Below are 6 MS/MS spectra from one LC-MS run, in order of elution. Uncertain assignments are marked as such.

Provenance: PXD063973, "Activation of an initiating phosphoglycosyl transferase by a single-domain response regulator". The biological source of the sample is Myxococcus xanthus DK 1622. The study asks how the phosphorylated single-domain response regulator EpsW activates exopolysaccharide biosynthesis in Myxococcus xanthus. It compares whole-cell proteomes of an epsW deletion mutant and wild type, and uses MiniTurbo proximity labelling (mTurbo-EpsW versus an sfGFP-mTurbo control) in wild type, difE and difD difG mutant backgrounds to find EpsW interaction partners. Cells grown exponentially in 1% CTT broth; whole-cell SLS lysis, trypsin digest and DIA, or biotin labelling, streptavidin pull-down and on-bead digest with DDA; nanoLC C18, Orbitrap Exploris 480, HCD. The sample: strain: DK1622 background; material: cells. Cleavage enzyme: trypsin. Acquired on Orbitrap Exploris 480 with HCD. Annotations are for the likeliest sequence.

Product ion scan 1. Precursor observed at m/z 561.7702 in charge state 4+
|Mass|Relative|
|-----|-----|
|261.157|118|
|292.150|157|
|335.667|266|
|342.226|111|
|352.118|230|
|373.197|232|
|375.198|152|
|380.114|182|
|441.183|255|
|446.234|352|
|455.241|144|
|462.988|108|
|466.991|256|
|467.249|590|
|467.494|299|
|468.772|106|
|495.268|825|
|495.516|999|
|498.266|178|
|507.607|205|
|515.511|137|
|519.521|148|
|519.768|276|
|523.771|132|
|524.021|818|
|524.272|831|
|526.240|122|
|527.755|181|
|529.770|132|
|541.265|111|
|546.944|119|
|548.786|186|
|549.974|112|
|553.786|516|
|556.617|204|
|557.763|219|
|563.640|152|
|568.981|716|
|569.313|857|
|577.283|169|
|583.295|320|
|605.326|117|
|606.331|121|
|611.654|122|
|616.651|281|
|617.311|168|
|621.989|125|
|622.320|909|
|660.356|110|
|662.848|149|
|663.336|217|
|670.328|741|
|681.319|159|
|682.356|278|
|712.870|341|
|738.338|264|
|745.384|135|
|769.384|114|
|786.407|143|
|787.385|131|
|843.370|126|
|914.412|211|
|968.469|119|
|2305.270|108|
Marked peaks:
y2	261.157
y5++	292.150
y6++	335.667
internal GKR	342.226
a3	352.118
y3	375.198
b3	380.114
b7++	441.183
y4	446.234
y13+++	455.241
y17++++	466.991
y18++++	495.268
y18++++ isotope	495.516
y19++++	524.021
y19++++ isotope	524.272
y10++	527.755
y15+++	549.974
y16+++	568.981
y16+++ isotope	569.313
y11++	577.283
y5	583.295
y17+++	622.320
y6	670.328
b12++	681.319
y13++	682.356
b13++	738.338
y7	769.384
Candidate: C[+47.9847]DLC[+57.0215]GKRPLVGNNVSHANNK [0.85]
Matched intensity: 60%; Cleavages seen: 15 of 19

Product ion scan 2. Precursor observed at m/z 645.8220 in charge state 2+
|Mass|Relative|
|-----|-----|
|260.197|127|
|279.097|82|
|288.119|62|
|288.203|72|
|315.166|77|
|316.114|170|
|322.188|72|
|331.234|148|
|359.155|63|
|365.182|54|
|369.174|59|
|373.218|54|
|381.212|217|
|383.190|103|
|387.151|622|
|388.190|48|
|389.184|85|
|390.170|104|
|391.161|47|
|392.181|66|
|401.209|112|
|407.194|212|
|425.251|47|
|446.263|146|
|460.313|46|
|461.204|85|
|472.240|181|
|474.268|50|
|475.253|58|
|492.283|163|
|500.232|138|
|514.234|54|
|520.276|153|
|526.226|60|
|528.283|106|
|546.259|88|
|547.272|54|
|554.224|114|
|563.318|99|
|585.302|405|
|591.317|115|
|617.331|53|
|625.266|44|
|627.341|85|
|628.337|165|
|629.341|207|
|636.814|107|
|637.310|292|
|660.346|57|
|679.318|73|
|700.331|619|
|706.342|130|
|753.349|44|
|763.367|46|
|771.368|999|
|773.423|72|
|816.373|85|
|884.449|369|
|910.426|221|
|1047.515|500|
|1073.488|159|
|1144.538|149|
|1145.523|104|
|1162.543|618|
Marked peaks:
internal DY	279.097
y3	381.212
b3-H2O	389.184
b3-NH3	390.170
internal AN[+0.9840]GF	391.161
internal DYI	392.181
b3	407.194
a4	492.283
b4	520.276
y4	528.283
a5	563.318
y5	585.302
b5	591.317
parent-H2O++	636.814
parent-NH3++	637.310
y6	700.331
b6	706.342
b7	763.367
y7	771.368
y8	884.449
b8	910.426
y9	1047.515
b9	1073.488
b10	1144.538
y10-NH3	1145.523
y10	1162.543
Candidate: KDYIAN[+0.9840]GFYAK [0.99]
Matched intensity: 62%; Cleavages seen: 10 of 10

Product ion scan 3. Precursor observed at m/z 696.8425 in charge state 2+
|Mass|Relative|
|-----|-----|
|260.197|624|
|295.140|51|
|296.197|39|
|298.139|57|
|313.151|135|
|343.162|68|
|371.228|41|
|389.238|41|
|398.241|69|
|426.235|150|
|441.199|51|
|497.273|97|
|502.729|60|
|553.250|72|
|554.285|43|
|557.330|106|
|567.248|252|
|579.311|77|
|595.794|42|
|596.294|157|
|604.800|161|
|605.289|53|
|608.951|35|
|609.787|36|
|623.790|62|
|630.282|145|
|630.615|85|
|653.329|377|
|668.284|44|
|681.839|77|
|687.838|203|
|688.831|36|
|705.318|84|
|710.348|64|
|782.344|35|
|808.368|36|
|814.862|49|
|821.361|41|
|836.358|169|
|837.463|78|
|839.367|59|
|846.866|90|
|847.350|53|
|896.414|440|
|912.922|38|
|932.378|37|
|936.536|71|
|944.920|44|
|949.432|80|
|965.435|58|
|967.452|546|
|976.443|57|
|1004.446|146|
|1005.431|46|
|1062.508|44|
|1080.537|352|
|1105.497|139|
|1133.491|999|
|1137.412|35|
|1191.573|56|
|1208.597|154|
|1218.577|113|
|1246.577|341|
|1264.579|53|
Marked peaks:
y2	260.197
b3-H2O	295.140
internal PAE	298.139
b3	313.151
y3-H2O	371.228
y3	389.238
a4	398.241
b4	426.235
b5	497.273
y5	557.330
y11-H2O++	595.794
y11-NH3++	596.294
y11++	604.800
y12++	653.329
parent-H2O++	687.838
b7	705.318
a8	808.368
b8	836.358
y8	896.414
y9	967.452
b10	1004.446
y10	1080.537
a11	1105.497
b11	1133.491
y11-NH3	1191.573
y11	1208.597
a12	1218.577
b12	1246.577
Candidate: SPQLAGEMPAELK + a sodium ion in place of a proton (+21.982 Da) (site open) [0.90]

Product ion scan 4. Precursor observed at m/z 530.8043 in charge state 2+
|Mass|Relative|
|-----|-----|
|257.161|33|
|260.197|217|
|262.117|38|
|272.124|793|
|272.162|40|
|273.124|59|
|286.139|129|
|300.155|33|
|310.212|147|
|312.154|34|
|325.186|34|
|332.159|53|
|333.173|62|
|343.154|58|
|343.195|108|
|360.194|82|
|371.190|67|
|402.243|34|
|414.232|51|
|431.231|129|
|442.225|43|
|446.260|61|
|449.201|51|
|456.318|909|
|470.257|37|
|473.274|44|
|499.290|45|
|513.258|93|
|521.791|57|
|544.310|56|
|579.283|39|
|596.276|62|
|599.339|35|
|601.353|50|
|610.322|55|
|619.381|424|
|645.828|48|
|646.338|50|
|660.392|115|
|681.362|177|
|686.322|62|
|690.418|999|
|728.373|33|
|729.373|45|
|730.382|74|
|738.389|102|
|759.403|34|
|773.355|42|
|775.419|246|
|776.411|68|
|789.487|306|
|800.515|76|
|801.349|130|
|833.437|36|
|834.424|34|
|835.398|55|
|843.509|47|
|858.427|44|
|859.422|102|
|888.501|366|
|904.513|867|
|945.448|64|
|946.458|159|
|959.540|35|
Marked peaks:
y2	260.197
b3	272.124
internal DVA	286.139
internal PVL	310.212
internal AYP	332.159
a4	343.195
internal YPV	360.194
b4	371.190
a5	414.232
internal VAYP	431.231
b5	442.225
internal DVAY	449.201
y4	456.318
internal YPVL	473.274
y5	619.381
y6	690.418
y7	789.487
y8	904.513
Candidate: GVDVAYPVLK [0.99]
Matched intensity: 62%; Cleavages seen: 6 of 9; Cleavage: one end was not made by the enzyme

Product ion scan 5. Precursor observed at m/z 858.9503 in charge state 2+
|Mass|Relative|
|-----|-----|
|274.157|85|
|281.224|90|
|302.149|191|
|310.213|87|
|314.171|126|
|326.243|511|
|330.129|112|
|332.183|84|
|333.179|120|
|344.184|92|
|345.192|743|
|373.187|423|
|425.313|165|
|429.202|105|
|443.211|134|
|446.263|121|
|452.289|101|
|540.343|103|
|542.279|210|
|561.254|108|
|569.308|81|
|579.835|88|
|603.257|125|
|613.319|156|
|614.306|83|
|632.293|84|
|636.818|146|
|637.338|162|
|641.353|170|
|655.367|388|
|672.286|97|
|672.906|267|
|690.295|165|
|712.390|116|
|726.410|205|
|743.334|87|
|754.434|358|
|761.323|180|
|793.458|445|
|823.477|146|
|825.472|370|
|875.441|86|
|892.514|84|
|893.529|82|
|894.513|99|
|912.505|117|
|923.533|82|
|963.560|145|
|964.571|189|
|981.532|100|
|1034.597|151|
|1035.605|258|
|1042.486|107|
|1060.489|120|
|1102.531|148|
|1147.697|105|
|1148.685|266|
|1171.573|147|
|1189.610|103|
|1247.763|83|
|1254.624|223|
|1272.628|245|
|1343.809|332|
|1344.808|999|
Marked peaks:
y3-H2O	314.171
b3	326.243
internal VDD	330.129
y3	332.183
internal TLE	344.184
b4	425.313
internal VDDV	429.202
internal IVDD	443.211
b5	540.343
b6	655.367
b7	754.434
b8	825.472
b9	912.505
b10-H2O	981.532
b12	1171.573
b13-H2O	1254.624
b13	1272.628
Candidate: VLIVDDVASSGDTLELA [0.99]
Matched intensity: 28%; Cleavages seen: 10 of 16; Cleavage: one end was not made by the enzyme

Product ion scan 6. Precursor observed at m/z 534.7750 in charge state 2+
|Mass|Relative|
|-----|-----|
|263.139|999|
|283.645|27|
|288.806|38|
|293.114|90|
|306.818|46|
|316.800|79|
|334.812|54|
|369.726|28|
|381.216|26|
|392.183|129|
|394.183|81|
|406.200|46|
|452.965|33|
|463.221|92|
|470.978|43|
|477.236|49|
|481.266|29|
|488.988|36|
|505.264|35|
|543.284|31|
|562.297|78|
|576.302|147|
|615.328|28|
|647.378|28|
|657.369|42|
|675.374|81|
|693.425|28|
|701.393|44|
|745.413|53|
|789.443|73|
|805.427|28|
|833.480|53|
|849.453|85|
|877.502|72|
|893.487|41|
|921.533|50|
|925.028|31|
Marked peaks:
y2	263.139
internal YE	293.114
internal YEV	392.183
y3	394.183
internal IYE	406.200
internal AIYE	477.236
internal IYEV	505.264
b5	576.302
a6	647.378
b6-H2O	657.369
b6	675.374
Candidate: VAIYEVMPF [0.55]